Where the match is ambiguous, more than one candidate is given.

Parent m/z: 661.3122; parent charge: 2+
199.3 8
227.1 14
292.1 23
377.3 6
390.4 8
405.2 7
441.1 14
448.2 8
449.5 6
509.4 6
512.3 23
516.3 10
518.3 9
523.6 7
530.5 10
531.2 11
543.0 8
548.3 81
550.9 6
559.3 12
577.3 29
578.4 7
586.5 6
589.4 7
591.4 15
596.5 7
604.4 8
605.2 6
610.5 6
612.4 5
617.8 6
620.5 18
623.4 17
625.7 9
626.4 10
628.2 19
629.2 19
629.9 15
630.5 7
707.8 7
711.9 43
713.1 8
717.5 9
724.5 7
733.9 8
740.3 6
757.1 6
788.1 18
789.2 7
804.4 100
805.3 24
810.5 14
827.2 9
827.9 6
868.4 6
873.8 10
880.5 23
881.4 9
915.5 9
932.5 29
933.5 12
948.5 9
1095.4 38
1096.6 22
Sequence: LLYQYEAM[Oxidation]M[Oxidation]K, 0.99
PTMs: oxidation on M8 and oxidation on M9
Molecular formula: C59H92N12O18S2
Calculated monoisotopic mass: 1320.6094 Da
Precursor mass error: +0.3 ppm
Bond coverage: 5 of 9
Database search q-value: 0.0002
Ion assignments:
199.3,a2
227.1,b2
390.4,b3
441.1,y3
512.3,y4
518.3,b4
548.3,y8^2
804.4,y6
805.3,y6+i
810.5,b6
932.5,y7
933.5,y7+i
1095.4,y8
1096.6,y8+i

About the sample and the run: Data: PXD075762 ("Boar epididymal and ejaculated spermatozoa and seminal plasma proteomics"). Species: Sus scrofa domesticus. Experimental condition: strain: Pietrain; material: ejaculated spermatozoa; health: mature fertile; fraction: gel band 3; extract: SDS extraction, SDS-PAGE in-gel tryptic digest. Protein cleavage by trypsin. Spectra were recorded on LTQ Orbitrap Velos using CID fragmentation. Fragment masses are of low resolution, good to about 0.5 m/z.